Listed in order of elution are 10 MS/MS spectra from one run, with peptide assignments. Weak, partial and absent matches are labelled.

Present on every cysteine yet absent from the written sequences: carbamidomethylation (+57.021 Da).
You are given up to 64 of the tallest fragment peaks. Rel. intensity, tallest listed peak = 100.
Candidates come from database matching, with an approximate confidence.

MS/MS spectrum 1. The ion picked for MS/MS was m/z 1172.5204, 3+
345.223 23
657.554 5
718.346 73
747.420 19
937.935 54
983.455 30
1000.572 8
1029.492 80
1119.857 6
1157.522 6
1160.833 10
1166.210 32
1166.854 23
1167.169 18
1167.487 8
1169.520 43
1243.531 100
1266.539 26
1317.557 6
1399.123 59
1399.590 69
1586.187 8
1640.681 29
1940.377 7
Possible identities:
1) GRGPTGAEAADADAGGGGGDSGGGSTRQDPVDGGGSDVAR as its M+1 isotope, tentative
Identified fragments:
345.223 23 y3
657.554 5 ?
718.346 73 y8
747.420 19 ?
937.935 54 y20^2
983.455 30 b11
1000.572 8 ?
1029.492 80 y11
1119.857 6 ?
1157.522 6 ?
1160.833 10 ?
1166.210 32 ?
1166.854 23 ?
1167.169 18 ?
1167.487 8 ?
1169.520 43 b13
1243.531 100 b29^2
1266.539 26 y29^2
1317.557 6 ?
1399.123 59 b32^2
1399.590 69 ?
1586.187 8 ?
1640.681 29 b20
1940.377 7 ?

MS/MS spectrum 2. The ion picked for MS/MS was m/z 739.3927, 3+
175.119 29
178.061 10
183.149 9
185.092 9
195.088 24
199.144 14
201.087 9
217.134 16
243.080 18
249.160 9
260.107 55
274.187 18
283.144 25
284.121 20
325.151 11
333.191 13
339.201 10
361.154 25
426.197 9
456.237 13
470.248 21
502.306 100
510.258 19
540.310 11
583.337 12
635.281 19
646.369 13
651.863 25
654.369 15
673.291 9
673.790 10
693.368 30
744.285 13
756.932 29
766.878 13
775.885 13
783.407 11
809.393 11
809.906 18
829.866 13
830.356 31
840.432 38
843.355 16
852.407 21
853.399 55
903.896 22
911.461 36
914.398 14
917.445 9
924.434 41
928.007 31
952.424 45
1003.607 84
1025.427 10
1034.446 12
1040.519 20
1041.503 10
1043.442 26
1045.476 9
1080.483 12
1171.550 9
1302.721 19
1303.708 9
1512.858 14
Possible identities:
1) MQTPSSAPLPSDPRPIPAGPAK as its M+1 isotope, good
Source protein: Geranylgeranyl hydrogenase (FRAAL1169, Q0RRI8)
Identified fragments:
175.119 29 ?
178.061 10 ?
183.149 9 ?
185.092 9 ?
195.088 24 ?
199.144 14 ?
201.087 9 ?
217.134 16 ?
243.080 18 b2-17
249.160 9 ?
260.107 55 b2
274.187 18 ?
283.144 25 ?
284.121 20 ?
325.151 11 ?
333.191 13 ?
339.201 10 internal IPAG
361.154 25 b3
426.197 9 ?
456.237 13 ?
470.248 21 ?
502.306 100 y10^2
510.258 19 internal PLPSD
540.310 11 y6
583.337 12 ?
635.281 19 ?
646.369 13 ?
651.863 25 y13^2
654.369 15 ?
673.291 9 ?
673.790 10 ?
693.368 30 ?
744.285 13 ?
756.932 29 y15^2
766.878 13 ?
775.885 13 ?
783.407 11 ?
809.393 11 ?
809.906 18 ?
829.866 13 ?
830.356 31 ?
840.432 38 ?
843.355 16 ?
852.407 21 ?
853.399 55 ?
903.896 22 ?
911.461 36 ?
914.398 14 ?
917.445 9 ?
924.434 41 ?
928.007 31 y19^2
952.424 45 ?
1003.607 84 y10
1025.427 10 ?
1034.446 12 ?
1040.519 20 ?
1041.503 10 ?
1043.442 26 ?
1045.476 9 ?
1080.483 12 ?
1171.550 9 ?
1302.721 19 y13
1303.708 9 ?
1512.858 14 y15

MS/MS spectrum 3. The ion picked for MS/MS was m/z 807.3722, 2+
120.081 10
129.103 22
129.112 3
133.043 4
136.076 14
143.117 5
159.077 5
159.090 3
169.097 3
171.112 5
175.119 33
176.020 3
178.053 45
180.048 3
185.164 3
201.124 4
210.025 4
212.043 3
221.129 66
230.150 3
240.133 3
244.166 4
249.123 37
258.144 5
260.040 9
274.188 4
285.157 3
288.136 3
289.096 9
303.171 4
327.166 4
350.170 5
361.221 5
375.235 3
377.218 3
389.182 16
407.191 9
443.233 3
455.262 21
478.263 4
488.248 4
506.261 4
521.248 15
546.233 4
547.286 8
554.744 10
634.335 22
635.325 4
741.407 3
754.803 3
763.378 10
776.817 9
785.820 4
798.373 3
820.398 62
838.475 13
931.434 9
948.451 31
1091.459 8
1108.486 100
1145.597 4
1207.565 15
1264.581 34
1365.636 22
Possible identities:
1) TFTGVCQGELCSVR, firm
Source protein: Alkyl hydroperoxide reductase E (bcp, Q0RFQ6)
Identified fragments:
120.081 10 imm F
129.103 22 ?
129.112 3 imm R
133.043 4 imm C(cam)
136.076 14 ?
143.117 5 ?
159.077 5 internal TG
159.090 3 ?
169.097 3 ?
171.112 5 ?
175.119 33 y1
176.020 3 ?
178.053 45 ?
180.048 3 ?
185.164 3 ?
201.124 4 ?
210.025 4 ?
212.043 3 ?
221.129 66 a2
230.150 3 ?
240.133 3 internal TGV-18
244.166 4 ?
249.123 37 b2
258.144 5 internal TGV
260.040 9 ?
274.188 4 y2
285.157 3 ?
288.136 3 ?
289.096 9 internal CQ
303.171 4 ?
327.166 4 ?
350.170 5 b3
361.221 5 y3
375.235 3 ?
377.218 3 ?
389.182 16 b4-18
407.191 9 b4
443.233 3 ?
455.262 21 ?
478.263 4 a5
488.248 4 b5-18
506.261 4 b5
521.248 15 y4
546.233 4 y9-17^2
547.286 8 ?
554.744 10 y9^2
634.335 22 y5
635.325 4 ?
741.407 3 ?
754.803 3 ?
763.378 10 y6
776.817 9 ?
785.820 4 ?
798.373 3 parent-18^2
820.398 62 y7
838.475 13 ?
931.434 9 y8-17
948.451 31 y8
1091.459 8 y9-17
1108.486 100 y9
1145.597 4 ?
1207.565 15 y10
1264.581 34 y11
1365.636 22 y12

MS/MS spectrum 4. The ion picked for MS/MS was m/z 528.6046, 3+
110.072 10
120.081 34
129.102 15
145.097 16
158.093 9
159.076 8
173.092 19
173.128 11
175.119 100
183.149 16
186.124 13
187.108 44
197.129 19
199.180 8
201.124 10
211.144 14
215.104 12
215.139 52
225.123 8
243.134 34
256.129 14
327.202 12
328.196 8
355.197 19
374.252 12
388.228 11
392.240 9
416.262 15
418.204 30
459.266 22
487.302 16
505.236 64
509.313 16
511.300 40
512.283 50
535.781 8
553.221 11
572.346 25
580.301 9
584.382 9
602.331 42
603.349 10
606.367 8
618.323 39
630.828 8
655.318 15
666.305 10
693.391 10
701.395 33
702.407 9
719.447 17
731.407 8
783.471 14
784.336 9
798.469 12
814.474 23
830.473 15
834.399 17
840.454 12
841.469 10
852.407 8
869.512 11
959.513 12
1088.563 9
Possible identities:
1) LPPGDADVSLLSGGER as its M+1 isotope, good
Source protein: Energy-dependent translational throttle protein EttA (ettA, Q0RPN7)
Identified fragments:
110.072 10 ?
120.081 34 ?
129.102 15 ?
145.097 16 ?
158.093 9 y1-17
159.076 8 ?
173.092 19 ?
173.128 11 ?
175.119 100 y1
183.149 16 a2
186.124 13 ?
187.108 44 ?
197.129 19 ?
199.180 8 ?
201.124 10 ?
211.144 14 b2
215.104 12 ?
215.139 52 ?
225.123 8 ?
243.134 34 ?
256.129 14 ?
327.202 12 ?
328.196 8 ?
355.197 19 ?
374.252 12 ?
388.228 11 ?
392.240 9 ?
416.262 15 ?
418.204 30 y4
459.266 22 ?
487.302 16 ?
505.236 64 y5
509.313 16 ?
511.300 40 ?
512.283 50 ?
535.781 8 ?
553.221 11 ?
572.346 25 ?
580.301 9 ?
584.382 9 ?
602.331 42 ?
603.349 10 ?
606.367 8 ?
618.323 39 y6
630.828 8 ?
655.318 15 ?
666.305 10 b7
693.391 10 ?
701.395 33 ?
702.407 9 ?
719.447 17 ?
731.407 8 y7
783.471 14 ?
784.336 9 ?
798.469 12 ?
814.474 23 ?
830.473 15 ?
834.399 17 b9-18
840.454 12 ?
841.469 10 ?
852.407 8 b9
869.512 11 ?
959.513 12 ?
1088.563 9 ?

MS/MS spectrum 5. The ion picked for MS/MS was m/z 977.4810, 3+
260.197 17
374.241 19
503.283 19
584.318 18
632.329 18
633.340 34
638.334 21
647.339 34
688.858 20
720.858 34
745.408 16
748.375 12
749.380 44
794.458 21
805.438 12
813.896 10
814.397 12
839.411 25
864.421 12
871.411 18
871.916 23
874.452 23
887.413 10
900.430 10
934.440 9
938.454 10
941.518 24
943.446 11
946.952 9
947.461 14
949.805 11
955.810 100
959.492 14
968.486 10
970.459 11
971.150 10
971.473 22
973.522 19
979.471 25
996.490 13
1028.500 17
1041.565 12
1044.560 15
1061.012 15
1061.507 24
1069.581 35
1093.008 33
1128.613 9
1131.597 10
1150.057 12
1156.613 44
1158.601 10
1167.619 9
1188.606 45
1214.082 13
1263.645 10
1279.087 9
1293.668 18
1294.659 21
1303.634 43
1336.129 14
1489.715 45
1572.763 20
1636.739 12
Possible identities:
1) VAAGREPLFQSHM(ox)WDGSAVELEENLK as its M+1 isotope, firm
Source protein: Fructose-bisphosphate aldolase (fbaA, Q0RBA8)
Identified fragments:
260.197 17 y2
374.241 19 y3
503.283 19 y4
584.318 18 b6
632.329 18 y5
633.340 34 ?
638.334 21 b12-18^2
647.339 34 b12^2
688.858 20 ?
720.858 34 b13^2
745.408 16 y6
748.375 12 ?
749.380 44 ?
794.458 21 b8
805.438 12 ?
813.896 10 b14^2
814.397 12 b14^2+i
839.411 25 ?
864.421 12 ?
871.411 18 b15^2
871.916 23 b15^2+i
874.452 23 y7
887.413 10 y15^2
900.430 10 ?
934.440 9 b17-18^2
938.454 10 ?
941.518 24 b9
943.446 11 b17^2
946.952 9 ?
947.461 14 ?
949.805 11 ?
955.810 100 parent-64^3
959.492 14 ?
968.486 10 ?
970.459 11 b18-17^2
971.150 10 parent-18^3
971.473 22 parent-17^3
973.522 19 y8
979.471 25 ?
996.490 13 ?
1028.500 17 b19^2
1041.565 12 ?
1044.560 15 y9
1061.012 15 ?
1061.507 24 ?
1069.581 35 b10
1093.008 33 b20^2
1128.613 9 a11
1131.597 10 y10
1150.057 12 ?
1156.613 44 b11
1158.601 10 ?
1167.619 9 ?
1188.606 45 y11
1214.082 13 b22^2
1263.645 10 ?
1279.087 9 ?
1293.668 18 b12
1294.659 21 ?
1303.634 43 y12
1336.129 14 y23-17^2
1489.715 45 y13
1572.763 20 y14-64
1636.739 12 y14

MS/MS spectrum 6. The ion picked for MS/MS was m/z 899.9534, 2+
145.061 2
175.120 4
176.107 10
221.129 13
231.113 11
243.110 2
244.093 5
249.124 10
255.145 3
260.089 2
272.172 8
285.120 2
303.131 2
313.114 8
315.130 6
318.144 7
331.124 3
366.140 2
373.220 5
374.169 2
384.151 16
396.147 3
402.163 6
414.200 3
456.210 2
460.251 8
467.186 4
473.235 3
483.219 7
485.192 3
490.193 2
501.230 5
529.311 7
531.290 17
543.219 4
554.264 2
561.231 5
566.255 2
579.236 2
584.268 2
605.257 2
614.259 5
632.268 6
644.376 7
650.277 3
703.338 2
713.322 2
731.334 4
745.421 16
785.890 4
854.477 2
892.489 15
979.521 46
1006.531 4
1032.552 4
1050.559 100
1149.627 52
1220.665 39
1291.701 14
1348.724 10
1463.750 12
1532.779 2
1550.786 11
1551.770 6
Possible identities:
1) FTSN(deam)GAAVASFTIASTPR, firm
Source protein: Single-stranded DNA-binding protein (ssb, Q0RAR5)
Identified fragments:
145.061 2 ?
175.120 4 y1
176.107 10 ?
221.129 13 a2
231.113 11 b2-18
243.110 2 ?
244.093 5 internal N(deam)GA
249.124 10 b2
255.145 3 y2-17
260.089 2 internal SN(deam)G
272.172 8 y2
285.120 2 ?
303.131 2 ?
313.114 8 ?
315.130 6 internal N(deam)GAA
318.144 7 b3-18
331.124 3 internal SN(deam)GA
366.140 2 ?
373.220 5 y3
374.169 2 ?
384.151 16 ?
396.147 3 ?
402.163 6 ?
414.200 3 ?
456.210 2 ?
460.251 8 y4
467.186 4 ?
473.235 3 ?
483.219 7 ?
485.192 3 ?
490.193 2 b5-18
501.230 5 ?
529.311 7 ?
531.290 17 y5
543.219 4 ?
554.264 2 ?
561.231 5 b6-18
566.255 2 ?
579.236 2 b6
584.268 2 ?
605.257 2 ?
614.259 5 ?
632.268 6 b7-18
644.376 7 y6
650.277 3 b7
703.338 2 ?
713.322 2 ?
731.334 4 b8-18
745.421 16 y7
785.890 4 ?
854.477 2 ?
892.489 15 y8
979.521 46 y9
1006.531 4 ?
1032.552 4 y10-18
1050.559 100 y10
1149.627 52 y11
1220.665 39 y12
1291.701 14 y13
1348.724 10 y14
1463.750 12 y15
1532.779 2 y16-18
1550.786 11 y16
1551.770 6 ?

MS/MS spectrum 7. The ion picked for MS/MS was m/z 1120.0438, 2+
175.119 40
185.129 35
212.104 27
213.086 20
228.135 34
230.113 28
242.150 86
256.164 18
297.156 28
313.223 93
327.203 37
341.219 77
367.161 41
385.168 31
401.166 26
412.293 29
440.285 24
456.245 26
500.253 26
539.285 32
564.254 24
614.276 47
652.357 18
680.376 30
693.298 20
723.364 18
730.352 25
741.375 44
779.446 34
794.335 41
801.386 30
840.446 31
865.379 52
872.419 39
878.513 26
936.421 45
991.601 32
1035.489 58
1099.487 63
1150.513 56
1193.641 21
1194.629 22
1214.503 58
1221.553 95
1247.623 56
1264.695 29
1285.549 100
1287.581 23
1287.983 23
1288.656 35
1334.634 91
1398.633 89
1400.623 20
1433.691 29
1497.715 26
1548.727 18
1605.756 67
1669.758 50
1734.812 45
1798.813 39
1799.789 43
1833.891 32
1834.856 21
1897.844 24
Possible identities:
1) LAGVVEGDVLADYAATEQNM(ox)R as its M+1 isotope, firm
Source protein: Tyrosine specific protein phosphatase (FRAAL1993, Q0RP91)
Identified fragments:
175.119 40 y1
185.129 35 b2
212.104 27 ?
213.086 20 ?
228.135 34 internal AGV
230.113 28 ?
242.150 86 b3
256.164 18 internal GVV
297.156 28 ?
313.223 93 a4
327.203 37 internal AGVV
341.219 77 b4
367.161 41 ?
385.168 31 ?
401.166 26 internal VEGD
412.293 29 a5
440.285 24 b5
456.245 26 ?
500.253 26 ?
539.285 32 ?
564.254 24 y4
614.276 47 ?
652.357 18 ?
680.376 30 ?
693.298 20 y5
723.364 18 b8-18
730.352 25 y6-64
741.375 44 b8
779.446 34 ?
794.335 41 y6
801.386 30 y7-64
840.446 31 b9
865.379 52 y7
872.419 39 y8-64
878.513 26 ?
936.421 45 y8
991.601 32 ?
1035.489 58 y9-64
1099.487 63 y9
1150.513 56 y10-64
1193.641 21 ?
1194.629 22 ?
1214.503 58 y10
1221.553 95 y11-64
1247.623 56 ?
1264.695 29 ?
1285.549 100 y11
1287.581 23 ?
1287.983 23 ?
1288.656 35 ?
1334.634 91 y12-64
1398.633 89 y12
1400.623 20 ?
1433.691 29 ?
1497.715 26 y13
1548.727 18 y14-64
1605.756 67 y15-64
1669.758 50 y15
1734.812 45 ?
1798.813 39 y16
1799.789 43 ?
1833.891 32 ?
1834.856 21 ?
1897.844 24 y17

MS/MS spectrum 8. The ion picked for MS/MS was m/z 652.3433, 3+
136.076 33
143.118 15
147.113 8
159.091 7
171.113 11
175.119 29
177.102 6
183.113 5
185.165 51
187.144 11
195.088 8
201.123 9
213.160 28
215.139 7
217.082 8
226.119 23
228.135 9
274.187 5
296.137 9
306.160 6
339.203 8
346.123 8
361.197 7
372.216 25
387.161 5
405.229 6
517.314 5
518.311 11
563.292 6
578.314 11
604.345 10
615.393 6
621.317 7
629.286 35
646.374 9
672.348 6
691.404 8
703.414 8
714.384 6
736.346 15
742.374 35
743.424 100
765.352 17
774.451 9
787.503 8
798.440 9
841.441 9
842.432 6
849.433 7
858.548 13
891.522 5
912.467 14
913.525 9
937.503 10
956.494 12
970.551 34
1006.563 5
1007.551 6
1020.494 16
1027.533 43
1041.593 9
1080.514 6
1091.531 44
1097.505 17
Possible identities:
1) GHTPAVSDFAGGLPQIVMR as its M+2 isotope, firm
Source protein: Orc1-like AAA ATPase domain-containing protein (FRAAL6317, Q0RC87)
Identified fragments:
136.076 33 ?
143.118 15 ?
147.113 8 ?
159.091 7 ?
171.113 11 ?
175.119 29 y1
177.102 6 ?
183.113 5 ?
185.165 51 ?
187.144 11 ?
195.088 8 b2
201.123 9 ?
213.160 28 ?
215.139 7 ?
217.082 8 ?
226.119 23 ?
228.135 9 internal GGL
274.187 5 ?
296.137 9 b3
306.160 6 y2
339.203 8 internal LPQ
346.123 8 ?
361.197 7 ?
372.216 25 y6^2
387.161 5 ?
405.229 6 y3
517.314 5 ?
518.311 11 y4
563.292 6 b6
578.314 11 ?
604.345 10 ?
615.393 6 ?
621.317 7 ?
629.286 35 ?
646.374 9 y5
672.348 6 ?
691.404 8 ?
703.414 8 ?
714.384 6 ?
736.346 15 ?
742.374 35 ?
743.424 100 y6
765.352 17 b8
774.451 9 ?
787.503 8 ?
798.440 9 ?
841.441 9 ?
842.432 6 ?
849.433 7 ?
858.548 13 ?
891.522 5 ?
912.467 14 ?
913.525 9 y8
937.503 10 ?
956.494 12 ?
970.551 34 y9
1006.563 5 ?
1007.551 6 ?
1020.494 16 ?
1027.533 43 ?
1041.593 9 y10
1080.514 6 ?
1091.531 44 ?
1097.505 17 b12

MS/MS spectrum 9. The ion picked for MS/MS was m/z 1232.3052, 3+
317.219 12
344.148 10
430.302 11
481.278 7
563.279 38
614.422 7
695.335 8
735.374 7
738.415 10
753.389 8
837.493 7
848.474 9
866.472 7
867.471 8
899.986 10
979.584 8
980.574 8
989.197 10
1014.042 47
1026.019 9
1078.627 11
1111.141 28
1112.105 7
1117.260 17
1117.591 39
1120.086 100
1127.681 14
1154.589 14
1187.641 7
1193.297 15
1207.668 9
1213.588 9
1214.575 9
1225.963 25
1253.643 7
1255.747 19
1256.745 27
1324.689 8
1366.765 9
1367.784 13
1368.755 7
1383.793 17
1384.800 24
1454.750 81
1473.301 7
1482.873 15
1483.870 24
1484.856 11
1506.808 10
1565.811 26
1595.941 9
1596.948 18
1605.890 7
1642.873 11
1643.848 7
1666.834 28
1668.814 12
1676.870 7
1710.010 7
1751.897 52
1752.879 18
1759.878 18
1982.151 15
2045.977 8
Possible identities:
1) DLDVVGEAGTLLRDPDVERPGILLIGTEADTTADR as its M+2 isotope, tentative
Identified fragments:
317.219 12 ?
344.148 10 b3
430.302 11 ?
481.278 7 ?
563.279 38 y5
614.422 7 ?
695.335 8 ?
735.374 7 ?
738.415 10 ?
753.389 8 ?
837.493 7 ?
848.474 9 ?
866.472 7 ?
867.471 8 ?
899.986 10 y17^2
979.584 8 ?
980.574 8 ?
989.197 10 ?
1014.042 47 y19^2
1026.019 9 b19^2
1078.627 11 ?
1111.141 28 ?
1112.105 7 ?
1117.260 17 y32^3
1117.591 39 y32^3+i
1120.086 100 y21^2
1127.681 14 ?
1154.589 14 ?
1187.641 7 ?
1193.297 15 y34^3
1207.668 9 ?
1213.588 9 ?
1214.575 9 ?
1225.963 25 parent-17^3
1253.643 7 ?
1255.747 19 ?
1256.745 27 ?
1324.689 8 ?
1366.765 9 ?
1367.784 13 ?
1368.755 7 y25^2
1383.793 17 ?
1384.800 24 ?
1454.750 81 b14
1473.301 7 ?
1482.873 15 ?
1483.870 24 ?
1484.856 11 ?
1506.808 10 ?
1565.811 26 b30^2
1595.941 9 ?
1596.948 18 ?
1605.890 7 ?
1642.873 11 y16
1643.848 7 ?
1666.834 28 b16
1668.814 12 ?
1676.870 7 ?
1710.010 7 ?
1751.897 52 ?
1752.879 18 ?
1759.878 18 b34^2
1982.151 15 ?
2045.977 8 ?

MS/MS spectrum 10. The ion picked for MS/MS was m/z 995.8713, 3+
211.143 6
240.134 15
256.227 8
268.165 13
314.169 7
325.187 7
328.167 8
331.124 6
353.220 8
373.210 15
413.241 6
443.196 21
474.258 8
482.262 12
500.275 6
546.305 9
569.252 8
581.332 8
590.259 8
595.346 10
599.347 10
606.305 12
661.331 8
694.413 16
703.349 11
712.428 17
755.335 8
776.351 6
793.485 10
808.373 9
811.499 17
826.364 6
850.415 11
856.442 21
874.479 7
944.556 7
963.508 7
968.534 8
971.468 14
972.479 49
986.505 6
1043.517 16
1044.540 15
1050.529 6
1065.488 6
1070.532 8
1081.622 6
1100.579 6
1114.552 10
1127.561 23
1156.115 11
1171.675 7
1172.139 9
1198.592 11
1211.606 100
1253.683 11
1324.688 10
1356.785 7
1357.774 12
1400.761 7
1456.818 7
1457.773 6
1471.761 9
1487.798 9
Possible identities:
1) VSVLAEIVPMVDFLFLPAAPVDDAAWAK as its M+1 isotope, firm
Source protein: Glutamate--tRNA ligase (gltX, Q0RF57)
Identified fragments:
211.143 6 internal LP
240.134 15 internal PAA
256.227 8 ?
268.165 13 b3-18
314.169 7 internal LAE
325.187 7 ?
328.167 8 internal VPM
331.124 6 ?
353.220 8 internal LPAA
373.210 15 ?
413.241 6 internal VLAE
443.196 21 internal PMVD
474.258 8 ?
482.262 12 ?
500.275 6 ?
546.305 9 y5
569.252 8 ?
581.332 8 b6-18
590.259 8 ?
595.346 10 ?
599.347 10 b6
606.305 12 y12^2
661.331 8 y6
694.413 16 b7-18
703.349 11 internal PMVDFL
712.428 17 b7
755.335 8 ?
776.351 6 y7
793.485 10 b8-18
808.373 9 ?
811.499 17 b8
826.364 6 ?
850.415 11 ?
856.442 21 ?
874.479 7 ?
944.556 7 ?
963.508 7 ?
968.534 8 ?
971.468 14 ?
972.479 49 y9
986.505 6 ?
1043.517 16 y10
1044.540 15 ?
1050.529 6 ?
1065.488 6 ?
1070.532 8 ?
1081.622 6 ?
1100.579 6 ?
1114.552 10 y11
1127.561 23 ?
1156.115 11 ?
1171.675 7 ?
1172.139 9 ?
1198.592 11 ?
1211.606 100 y12
1253.683 11 b12
1324.688 10 y13
1356.785 7 ?
1357.774 12 ?
1400.761 7 b13
1456.818 7 ?
1457.773 6 ?
1471.761 9 y14
1487.798 9 ?

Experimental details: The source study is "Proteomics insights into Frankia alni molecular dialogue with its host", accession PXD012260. Organism of origin: Frankia alni ACN14a. Sample details: strain: ACN14a. Enzyme used for proteolysis: trypsin. The peptides were measured on Q Exactive.